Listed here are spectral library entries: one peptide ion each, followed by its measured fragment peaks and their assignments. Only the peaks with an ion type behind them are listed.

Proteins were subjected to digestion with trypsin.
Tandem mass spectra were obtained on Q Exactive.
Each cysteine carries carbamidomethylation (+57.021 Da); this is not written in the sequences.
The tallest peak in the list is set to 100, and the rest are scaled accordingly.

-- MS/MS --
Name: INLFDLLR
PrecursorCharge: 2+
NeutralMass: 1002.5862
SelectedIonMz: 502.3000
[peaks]
112.087;3 R-NH3 immonium
120.081;43 F immonium
158.092;5 y(1)-NH3
175.119;51 y(1)
199.180;4 internal LL-CO
200.139;29 a(2)
211.107;32 b(2)-NH3
227.174;2 internal LL
228.134;100 b(2)
233.164;13 internal LF-CO
261.158;2 internal LF
263.100;3 internal FD
271.177;9 y(2)-NH3
288.203;12 y(2)
341.218;5 b(3)
376.185;12 internal LFD
384.260;4 y(3)-NH3
401.286;53 y(3)
516.314;66 y(4)
663.381;67 y(5)
776.466;60 y(6)
873.476;11 y(7)-NH3
890.508;30 y(7)
Est. probability: 99%

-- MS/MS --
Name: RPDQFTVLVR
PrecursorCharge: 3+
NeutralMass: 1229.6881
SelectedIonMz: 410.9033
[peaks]
120.081;100 F immonium
158.093;4 y(1)-NH3
175.119;23 y(1)
254.161;5 b(2)
351.177;1 b(3)-H2O
369.188;12 b(3)
497.247;14 b(4)
587.389;9 y(5)
616.322;3 a(5)
644.313;3 b(5)
Est. probability: 90%

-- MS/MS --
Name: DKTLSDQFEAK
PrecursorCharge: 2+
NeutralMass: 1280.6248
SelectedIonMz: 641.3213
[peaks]
120.081;15 F immonium
129.103;100 y(1)-H2O
130.087;11 y(1)-NH3
147.113;19 y(1)
201.123;5 y(2)-NH3
218.150;19 y(2)
226.119;33 b(2)-H2O
227.102;5 b(2)-NH3
244.129;33 b(2)
327.165;5 b(3)-H2O
329.184;6 y(3)-H2O
331.125;4 internal SDQ
345.177;11 b(3)
347.194;6 y(3)
494.262;5 y(4)
622.318;7 y(5)
737.346;5 y(6)
824.379;17 y(7)
937.465;15 y(8)
1020.496;4 y(9)-H2O
1038.513;17 y(9)
Est. probability: 99%

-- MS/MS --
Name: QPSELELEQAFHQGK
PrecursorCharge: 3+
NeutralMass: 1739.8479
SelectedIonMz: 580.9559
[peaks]
110.072;79 H immonium
120.081;77 F immonium
129.102;92 y(1)-H2O
130.087;36 y(1)-NH3
147.113;52 y(1)
189.087;38 internal SE-CO
199.072;29 internal SE-H2O
204.135;38 y(2)
208.108;30 b(2)-H2O
209.092;76 b(2)-NH3
215.139;73 internal EL-CO
217.082;100 internal SE
225.123;19 internal EL-H2O
243.134;81 internal EL
266.124;21 internal HQ
296.123;25 b(3)-NH3
314.181;28 y(3)-H2O
315.166;35 y(3)-NH3
330.167;22 internal SEL
332.194;52 y(3)
424.183;21 b(4)-H2O
425.167;27 b(4)-NH3
469.252;71 y(4)
484.230;17 internal QAFH
537.269;32 b(5)-H2O
616.321;54 y(5)
666.309;100 b(6)-H2O
687.358;76 y(6)
779.395;46 b(7)-H2O
797.399;15 b(7)
798.387;44 y(7)-NH3
815.415;31 y(7)
908.439;34 b(8)-H2O
909.429;27 b(8)-NH3
926.445;16 b(8)
927.436;15 y(8)-NH3
944.459;38 y(8)
1057.546;24 y(9)
Est. probability: 99%

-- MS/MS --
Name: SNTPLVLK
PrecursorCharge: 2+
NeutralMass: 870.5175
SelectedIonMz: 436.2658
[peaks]
129.103;66 y(1)-H2O
130.087;48 y(1)-NH3
147.113;85 y(1)
174.087;15 a(2)
184.072;5 b(2)-H2O
185.056;38 b(2)-NH3
202.083;100 b(2)
242.185;4 y(2)-H2O
260.197;50 y(2)
294.181;16 internal TPL-H2O
303.130;10 b(3)
310.213;41 internal PLV
312.192;17 internal TPL
359.265;28 y(3)
411.260;16 internal TPLV
423.297;5 internal PLVL
472.349;15 y(4)
569.402;54 y(5)
670.449;23 y(6)
Est. probability: 99%

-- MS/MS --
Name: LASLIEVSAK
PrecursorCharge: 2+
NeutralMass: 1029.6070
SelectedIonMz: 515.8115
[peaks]
129.103;67 y(1)-H2O
130.086;41 y(1)-NH3
147.113;60 y(1)
157.134;100 a(2)
185.129;69 b(2)
200.139;10 y(2)-H2O
201.124;46 y(2)-NH3
218.150;45 y(2)
254.150;28 b(3)-H2O
272.160;21 b(3)
305.183;37 y(3)
314.208;11 internal SLI
404.250;28 y(4)
443.253;13 internal SLIE
533.293;33 y(5)
646.376;51 y(6)
759.464;11 y(7)
846.496;49 y(8)
917.528;18 y(9)
Est. probability: 99%